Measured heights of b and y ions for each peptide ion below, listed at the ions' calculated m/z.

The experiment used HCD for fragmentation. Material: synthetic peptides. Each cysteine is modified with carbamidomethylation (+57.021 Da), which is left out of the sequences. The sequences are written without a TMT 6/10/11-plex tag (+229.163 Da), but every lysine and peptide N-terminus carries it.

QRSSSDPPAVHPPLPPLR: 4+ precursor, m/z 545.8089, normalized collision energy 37
	175.1190   900 [y1]
	241.6579   800 [y4 2+]
	257.6686   100 [b2 2+]
	346.7263   1000 [y6 2+]
	358.2288   200 [b1]
	366.2257   100 [y10 3+]
	385.2558   200 [y3]
	388.2166   100 [b5 2+]
	395.2527   5498 [y7 2+]
	445.7301   10000 [b6 2+]
	463.7822   200 [y8 2+]
	464.5792   400 [b11 3+]
	482.3085   3601 [y4]
	494.2565   900 [b7 2+]
	496.9301   100 [b12 3+]
	542.7828   700 [b8 2+]
	566.9757   500 [b14 3+]
	578.3014   5200 [b9 2+]
	595.3926   900 [y5]
	597.3613   300 [y11 2+]
	627.8356   3701 [b10 2+]
	645.8877   1000 [y12 2+]
	669.3722   200 [b17 3+]
	692.4454   4399 [y6]
	696.3651   900 [b11 2+]
	789.4981   3601 [y7]
	890.4529   3401 [b6]
	926.5571   200 [y8]
	1155.5956   200 [b9]
	1254.6639   500 [b10]

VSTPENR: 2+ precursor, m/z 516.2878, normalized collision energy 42
	175.1190   10000 [y1]
	289.1619   7798 [y2]
	329.2386   3301 [b1]
	416.2707   2300 [b2]
	515.2573   2300 [y4]
	517.3184   6201 [b3]
	703.3369   3101 [y6]
	743.4137   2700 [b5]
	857.4566   2000 [b6]

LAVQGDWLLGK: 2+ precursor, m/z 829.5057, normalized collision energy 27
	343.2543   8301 [b1]
	376.2757   2800 [y1]
	414.2914   7202 [b2]
	433.2972   9399 [y2]
	513.3598   8501 [b3]
	546.3813   4800 [y3]
	641.4184   5601 [b4]
	659.4653   2300 [y4]
	698.4398   1100 [b5]
	813.4668   10000 [b6]
	845.5446   9302 [y5]
	999.5461   1500 [b7]
	1017.5930   3000 [y7]
	1112.6301   1700 [b8]
	1145.6516   2800 [y8]
	1225.7142   2100 [b9]
	1244.7201   1500 [y9]
	1282.7357   400 [b10]
	1315.7572   2100 [y10]